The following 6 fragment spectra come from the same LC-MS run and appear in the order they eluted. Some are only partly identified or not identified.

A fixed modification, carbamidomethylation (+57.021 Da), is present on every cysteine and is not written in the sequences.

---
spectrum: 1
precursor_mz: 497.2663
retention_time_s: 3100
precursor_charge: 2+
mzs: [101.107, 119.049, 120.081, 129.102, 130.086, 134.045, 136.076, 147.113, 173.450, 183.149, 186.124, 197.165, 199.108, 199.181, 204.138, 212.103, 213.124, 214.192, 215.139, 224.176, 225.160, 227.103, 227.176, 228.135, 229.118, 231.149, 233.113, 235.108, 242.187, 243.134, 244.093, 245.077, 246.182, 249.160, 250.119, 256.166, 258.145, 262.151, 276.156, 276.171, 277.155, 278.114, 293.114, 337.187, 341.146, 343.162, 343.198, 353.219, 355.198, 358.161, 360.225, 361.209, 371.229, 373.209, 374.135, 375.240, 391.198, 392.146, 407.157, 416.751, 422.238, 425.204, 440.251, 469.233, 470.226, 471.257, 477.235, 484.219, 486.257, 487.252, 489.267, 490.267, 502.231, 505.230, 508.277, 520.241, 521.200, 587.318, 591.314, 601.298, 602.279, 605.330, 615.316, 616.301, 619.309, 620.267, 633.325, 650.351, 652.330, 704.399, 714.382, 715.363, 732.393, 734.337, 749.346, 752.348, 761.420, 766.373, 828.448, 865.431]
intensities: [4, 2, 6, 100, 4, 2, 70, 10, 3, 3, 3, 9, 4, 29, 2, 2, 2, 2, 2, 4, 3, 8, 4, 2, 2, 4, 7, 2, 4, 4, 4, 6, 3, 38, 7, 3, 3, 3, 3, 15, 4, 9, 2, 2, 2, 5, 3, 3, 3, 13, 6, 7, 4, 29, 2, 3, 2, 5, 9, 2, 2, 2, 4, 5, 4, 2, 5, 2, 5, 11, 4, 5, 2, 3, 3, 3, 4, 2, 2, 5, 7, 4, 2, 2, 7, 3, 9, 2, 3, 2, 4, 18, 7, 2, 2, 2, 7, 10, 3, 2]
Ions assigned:
* 134.045 = y(1)+ +D
* 233.113 = y(2)+ +V
* 361.209 = y(3)+ +K
* 508.277 = y(4)+ +F
* 752.348 = y(6)+ +ED
* 865.431 = y(7)+ +L
* 242.187 = b(2)+ +KL
* 371.229 = b(3)+ +E
* 486.257 = b(4)+ +D
* 633.325 = b(5)+ +F
* 761.420 = b(6)+ +K
* 343.198 = y(3)-H2O+
* 490.267 = y(4)-H2O+
* 734.337 = y(6)-H2O+
* 224.176 = b(2)-H2O+
* 225.160 = b(2)-NH3+
* 353.219 = b(3)-H2O+
* 469.233 = b(4)-NH3+
* 615.316 = b(5)-H2O+
* 616.301 = b(5)-NH3+
* 422.238 = b(7)-NH3++
* 101.107 = a(1)+
* 214.192 = a(2)+
* 605.330 = a(5)+
* 120.081 = imm(F)
Proposed peptides:
  KLEDFKVD, fairly confident
Backbone bonds with an ion: 7 of 7 | Protein: RNA polymerase sigma factor SigA (rpoD, D5RBS4) | Taxon: Fusobacterium nucleatum | Measured neutral mass: 992.518 Da | Residues the ladder does not order: none
Another precursor seems to contribute: YILDNPEK, charge 2, m/z 496.26; its peaks: y(1)+ 147.113, y(2)+ 276.156, b(2)+ 277.155, y(3)+ 373.209, y(4)+ 487.252, y(5)+ 602.279, b(5)+ 619.309, y(6)+ 715.363, y(7)+ 828.448

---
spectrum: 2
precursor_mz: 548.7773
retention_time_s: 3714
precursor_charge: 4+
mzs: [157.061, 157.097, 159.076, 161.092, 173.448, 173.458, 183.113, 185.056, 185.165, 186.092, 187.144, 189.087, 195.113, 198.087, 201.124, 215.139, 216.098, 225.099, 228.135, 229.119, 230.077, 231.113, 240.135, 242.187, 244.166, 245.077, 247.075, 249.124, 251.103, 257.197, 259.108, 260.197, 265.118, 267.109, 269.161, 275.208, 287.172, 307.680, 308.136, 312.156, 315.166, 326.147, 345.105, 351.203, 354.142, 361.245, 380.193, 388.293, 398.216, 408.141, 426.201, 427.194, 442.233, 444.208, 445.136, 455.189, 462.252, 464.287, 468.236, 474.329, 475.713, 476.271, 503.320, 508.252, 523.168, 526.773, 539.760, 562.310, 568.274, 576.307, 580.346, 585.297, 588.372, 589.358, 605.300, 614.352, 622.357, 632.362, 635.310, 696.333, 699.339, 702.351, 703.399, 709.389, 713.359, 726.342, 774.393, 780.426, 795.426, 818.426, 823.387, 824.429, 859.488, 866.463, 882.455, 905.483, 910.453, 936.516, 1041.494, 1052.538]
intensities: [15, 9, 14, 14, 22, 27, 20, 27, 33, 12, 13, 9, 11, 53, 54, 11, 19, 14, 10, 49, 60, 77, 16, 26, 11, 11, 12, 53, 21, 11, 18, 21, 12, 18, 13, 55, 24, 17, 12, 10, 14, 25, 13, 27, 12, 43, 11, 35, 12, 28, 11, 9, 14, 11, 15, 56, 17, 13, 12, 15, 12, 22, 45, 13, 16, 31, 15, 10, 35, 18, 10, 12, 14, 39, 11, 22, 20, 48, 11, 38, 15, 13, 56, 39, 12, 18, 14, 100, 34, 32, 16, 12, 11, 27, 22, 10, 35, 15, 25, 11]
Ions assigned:
* 275.208 = y(2)+ +KK
* 388.293 = y(3)+ +L
* 503.320 = y(4)+ +D
* 632.362 = y(5)+ +E
* 795.426 = y(6)+ +Y
* 398.216 = y(6)++
* 910.453 = y(7)+ +D
* 1041.494 = y(8)+ +M
* 635.310 = y(10)++ +EV
* 189.087 = b(2)+ +TS
* 326.147 = b(3)+ +H
* 455.189 = b(4)+ +E
* 568.274 = b(5)+ +I
* 696.333 = b(6)+ +Q
* 824.429 = b(7)+ +K
* 462.252 = b(8)++ +V
* 1052.538 = b(9)+ +E
* 526.773 = b(9)++
* 576.307 = b(10)++ +V
* 699.339 = b(12)++ +MD
* 257.197 = y(2)-H2O+
* 614.352 = y(5)-H2O+
* 307.680 = y(5)-H2O++
* 308.136 = b(3)-H2O+
* 905.483 = b(8)-H2O+
* 161.092 = a(2)+
* 427.194 = a(4)+
* 354.142 = int(SHE)
* 380.193 = int(HEI)
* 408.141 = int(DYE)
* 508.252 = int(HEIQ)
* 523.168 = int(DYED)
Proposed peptides:
  TSHEIQKVEVMDYEDLKK, confident
Backbone bonds with an ion: 15 of 17 | Measured neutral mass: 2191.080 Da | Residues the ladder does not order: T1-S2

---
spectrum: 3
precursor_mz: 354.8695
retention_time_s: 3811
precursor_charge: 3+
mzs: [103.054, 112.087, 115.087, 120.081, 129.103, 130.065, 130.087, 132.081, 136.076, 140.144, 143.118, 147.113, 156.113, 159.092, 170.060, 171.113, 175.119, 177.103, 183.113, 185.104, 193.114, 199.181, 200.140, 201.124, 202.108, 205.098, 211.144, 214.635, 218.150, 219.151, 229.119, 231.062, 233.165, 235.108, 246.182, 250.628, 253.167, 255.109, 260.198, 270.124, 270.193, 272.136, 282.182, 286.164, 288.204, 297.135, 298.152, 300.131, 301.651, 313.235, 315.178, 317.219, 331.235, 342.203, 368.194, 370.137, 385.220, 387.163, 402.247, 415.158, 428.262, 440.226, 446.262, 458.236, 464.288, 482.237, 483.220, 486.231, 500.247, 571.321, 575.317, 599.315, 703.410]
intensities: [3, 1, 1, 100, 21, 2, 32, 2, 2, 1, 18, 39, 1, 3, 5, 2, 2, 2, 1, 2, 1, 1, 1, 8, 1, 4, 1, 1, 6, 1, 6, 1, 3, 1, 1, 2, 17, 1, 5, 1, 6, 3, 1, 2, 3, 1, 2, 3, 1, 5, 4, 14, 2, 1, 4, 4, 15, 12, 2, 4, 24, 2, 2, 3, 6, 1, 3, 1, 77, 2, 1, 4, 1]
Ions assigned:
* 147.113 = y(1)+ +K
* 260.198 = y(2)+ +I
* 317.219 = y(3)+ +G
* 464.288 = y(4)+ +F
* 282.182 = y(5)++ +V
* 270.193 = b(2)+ +IR
* 385.220 = b(3)+ +D
* 193.114 = b(3)++
* 500.247 = b(4)+ +D
* 250.628 = b(4)++
* 599.315 = b(5)+ +V
* 129.103 = y(1)-H2O+
* 130.087 = y(1)-NH3+
* 253.167 = b(2)-NH3+
* 368.194 = b(3)-NH3+
* 482.237 = b(4)-H2O+
* 483.220 = b(4)-NH3+
* 571.321 = a(5)+
* 143.118 = int(GI-CO)
* 171.113 = int(GI)
* 177.103 = int(FG-CO)
* 205.098 = int(FG)
* 231.062 = int(DD)
* 272.136 = int(RD)
* 387.163 = int(RDD)
* 486.231 = int(RDDV)
* 112.087 = imm(R-NH3)
* 120.081 = imm(F)
Proposed peptides:
  IRDDVFGIK, confident
Backbone bonds with an ion: 7 of 8 | Protein: Glucose-1-phosphate adenylyltransferase, GlgD subunit (glgD, D5RDM0) | Taxon: Fusobacterium nucleatum | Measured neutral mass: 1061.587 Da | Residues the ladder does not order: I1-R2

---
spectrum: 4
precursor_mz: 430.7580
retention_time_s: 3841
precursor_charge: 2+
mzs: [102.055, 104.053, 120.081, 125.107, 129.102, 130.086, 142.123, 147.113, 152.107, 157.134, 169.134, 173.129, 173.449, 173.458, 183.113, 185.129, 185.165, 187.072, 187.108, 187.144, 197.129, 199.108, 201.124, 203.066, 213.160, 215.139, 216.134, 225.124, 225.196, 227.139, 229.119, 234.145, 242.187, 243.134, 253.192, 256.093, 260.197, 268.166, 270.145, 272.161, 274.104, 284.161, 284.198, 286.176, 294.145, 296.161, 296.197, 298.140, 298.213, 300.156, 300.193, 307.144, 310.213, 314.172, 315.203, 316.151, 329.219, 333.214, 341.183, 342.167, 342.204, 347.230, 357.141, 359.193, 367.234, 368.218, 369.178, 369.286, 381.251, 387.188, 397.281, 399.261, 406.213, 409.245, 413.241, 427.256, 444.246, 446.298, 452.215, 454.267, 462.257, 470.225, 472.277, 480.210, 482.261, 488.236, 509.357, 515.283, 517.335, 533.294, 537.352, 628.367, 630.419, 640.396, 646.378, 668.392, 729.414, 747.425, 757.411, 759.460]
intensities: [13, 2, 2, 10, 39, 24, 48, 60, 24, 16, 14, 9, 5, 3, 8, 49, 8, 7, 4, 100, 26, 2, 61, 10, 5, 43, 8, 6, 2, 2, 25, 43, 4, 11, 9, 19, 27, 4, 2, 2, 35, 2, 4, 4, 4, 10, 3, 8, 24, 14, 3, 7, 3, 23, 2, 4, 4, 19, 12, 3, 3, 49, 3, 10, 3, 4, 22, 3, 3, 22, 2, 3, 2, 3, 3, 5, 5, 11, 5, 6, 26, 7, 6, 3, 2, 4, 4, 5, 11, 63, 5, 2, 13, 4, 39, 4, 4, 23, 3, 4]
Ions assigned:
* 147.113 = y(1)+ +K
* 260.197 = y(2)+ +L
* 347.230 = y(3)+ +S
* 462.257 = y(4)+ +D
* 533.294 = y(5)+ +A
* 646.378 = y(6)+ +I
* 747.425 = y(7)+ +T
* 215.139 = b(2)+ +LT
* 399.261 = b(4)+ +IA
* 129.102 = y(1)-H2O+
* 130.086 = y(1)-NH3+
* 242.187 = y(2)-H2O+
* 329.219 = y(3)-H2O+
* 444.246 = y(4)-H2O+
* 515.283 = y(5)-H2O+
* 628.367 = y(6)-H2O+
* 729.414 = y(7)-H2O+
* 197.129 = b(2)-H2O+
* 310.213 = b(3)-H2O+
* 381.251 = b(4)-H2O+
* 187.144 = a(2)+
* 256.093 = int(ADS-H2O)
* 268.166 = int(TIA-H2O)
* 274.104 = int(ADS)
* 286.176 = int(TIA)
* 298.140 = int(DSL-H2O)
* 300.156 = int(IAD)
* 316.151 = int(DSL)
* 387.188 = int(IADS)
Proposed peptides:
  LTIADSLK, confident
Backbone bonds with an ion: 7 of 7 | Protein: Carbon starvation protein CstA (cstA, D5RAZ0) | Taxon: Fusobacterium nucleatum | Measured neutral mass: 859.501 Da | Residues the ladder does not order: none

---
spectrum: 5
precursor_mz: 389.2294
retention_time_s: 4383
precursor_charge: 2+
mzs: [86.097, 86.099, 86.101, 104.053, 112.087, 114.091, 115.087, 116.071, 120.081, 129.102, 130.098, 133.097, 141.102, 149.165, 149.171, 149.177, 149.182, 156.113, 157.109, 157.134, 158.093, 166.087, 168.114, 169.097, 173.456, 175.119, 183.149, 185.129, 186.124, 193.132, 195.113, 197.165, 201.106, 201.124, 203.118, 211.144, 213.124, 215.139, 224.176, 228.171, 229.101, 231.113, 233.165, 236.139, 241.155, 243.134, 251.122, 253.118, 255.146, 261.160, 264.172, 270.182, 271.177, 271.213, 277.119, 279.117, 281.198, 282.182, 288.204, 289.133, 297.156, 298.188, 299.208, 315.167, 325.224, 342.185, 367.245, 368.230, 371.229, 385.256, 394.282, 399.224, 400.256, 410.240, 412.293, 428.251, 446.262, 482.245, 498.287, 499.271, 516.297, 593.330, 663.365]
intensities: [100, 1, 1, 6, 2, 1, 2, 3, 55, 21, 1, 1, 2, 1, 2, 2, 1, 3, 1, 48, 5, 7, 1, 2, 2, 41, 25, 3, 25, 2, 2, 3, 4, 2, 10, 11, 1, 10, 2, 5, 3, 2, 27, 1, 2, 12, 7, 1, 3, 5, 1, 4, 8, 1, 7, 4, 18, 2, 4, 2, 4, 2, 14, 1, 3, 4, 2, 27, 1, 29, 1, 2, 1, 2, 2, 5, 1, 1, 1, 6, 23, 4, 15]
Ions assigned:
* 166.087 = y(1)+ +F
* 593.330 = y(5)+
* 185.129 = b(2)+ +AI
* 277.119 = y(2)-H2O+
* 233.165 = b(5)-H2O++
* 157.134 = a(2)+
* 299.208 = int(IGK)
* 371.229 = int(KLE)
* 412.293 = int(IGKL)
* 428.251 = int(GKLE)
* 86.097 = imm(L/I)
* 120.081 = imm(F)
Proposed peptides:
  AIGKLEF, doubtful
Measured neutral mass: 776.444 Da

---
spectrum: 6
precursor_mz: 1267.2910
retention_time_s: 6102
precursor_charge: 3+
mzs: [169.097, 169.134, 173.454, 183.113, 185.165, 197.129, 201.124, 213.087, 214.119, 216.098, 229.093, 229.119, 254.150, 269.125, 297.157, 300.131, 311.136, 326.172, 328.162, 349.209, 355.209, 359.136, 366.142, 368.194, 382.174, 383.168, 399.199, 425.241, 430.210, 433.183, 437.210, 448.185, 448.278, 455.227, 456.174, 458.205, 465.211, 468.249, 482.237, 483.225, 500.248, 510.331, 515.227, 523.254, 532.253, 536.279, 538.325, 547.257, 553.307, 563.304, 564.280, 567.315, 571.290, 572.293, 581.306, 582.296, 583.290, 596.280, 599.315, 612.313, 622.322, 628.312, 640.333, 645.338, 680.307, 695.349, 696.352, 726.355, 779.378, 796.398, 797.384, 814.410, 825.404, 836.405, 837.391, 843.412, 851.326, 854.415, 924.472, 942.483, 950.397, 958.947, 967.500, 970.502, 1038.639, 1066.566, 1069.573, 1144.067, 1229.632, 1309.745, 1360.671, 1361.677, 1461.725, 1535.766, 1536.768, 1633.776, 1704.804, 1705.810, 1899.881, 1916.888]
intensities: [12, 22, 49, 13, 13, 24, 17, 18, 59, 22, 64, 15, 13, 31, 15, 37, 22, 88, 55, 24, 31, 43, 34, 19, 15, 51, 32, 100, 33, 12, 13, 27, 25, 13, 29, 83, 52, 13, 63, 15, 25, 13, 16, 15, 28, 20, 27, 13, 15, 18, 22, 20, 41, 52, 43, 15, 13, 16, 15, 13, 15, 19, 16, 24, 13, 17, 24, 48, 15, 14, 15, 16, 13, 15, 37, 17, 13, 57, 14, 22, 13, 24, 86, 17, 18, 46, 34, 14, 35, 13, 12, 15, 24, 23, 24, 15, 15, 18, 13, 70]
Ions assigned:
* 355.209 = y(3)+ +HAK
* 612.313 = y(5)+ +EQ
* 726.355 = y(6)+ +N
* 854.415 = y(7)+ +Q
* 967.500 = y(8)+ +I
* 1066.566 = y(9)+ +V
* 1229.632 = y(10)+ +Y
* 1360.671 = y(11)+ +M
* 1461.725 = y(12)+ +T
* 1633.776 = y(14)+ +GD
* 1704.804 = y(15)+ +A
* 1916.888 = y(17)+ +PD
* 958.947 = y(17)++
* 214.119 = b(2)+ +VN
* 328.162 = b(3)+ +N
* 399.199 = b(4)+ +A
* 500.248 = b(5)+ +T
* 599.315 = b(6)+ +V
* 814.410 = b(8)+ +SQ
* 201.124 = y(2)-NH3+
* 836.405 = y(7)-H2O+
* 837.391 = y(7)-NH3+
* 311.136 = b(3)-NH3+
* 382.174 = b(4)-NH3+
* 482.237 = b(5)-H2O+
* 483.225 = b(5)-NH3+
* 581.306 = b(6)-H2O+
* 582.296 = b(6)-NH3+
* 796.398 = b(8)-H2O+
* 797.384 = b(8)-NH3+
* 300.131 = int(NNA)
* 326.172 = int(PVE)
* 425.241 = int(PVEV)
* 433.183 = int(GFNN)
* 456.174 = int(PDAGD)
* 538.325 = int(PVEVI)
* 1361.677 = y(11)+ isotope
* 1705.810 = y(15)+ isotope
Proposed peptides:
  VNNATVSQPVEVIGFNNVPDAGDTMYVIQNEQHAK as its M+1 isotope, fairly confident
Backbone bonds with an ion: 18 of 34 | Measured neutral mass: 3798.851 Da (M+1 peak) | Residues the ladder does not order: V1-N2, S7-Q8, P9-V18, P19-D20, G22-D23, E31-Q32, H33-K35

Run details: organism=Fusobacterium nucleatum subsp. nucleatum ATCC 23726. For digestion, trypsin was used. The instrument in this experiment was Orbitrap Fusion; ions were fragmented by HCD.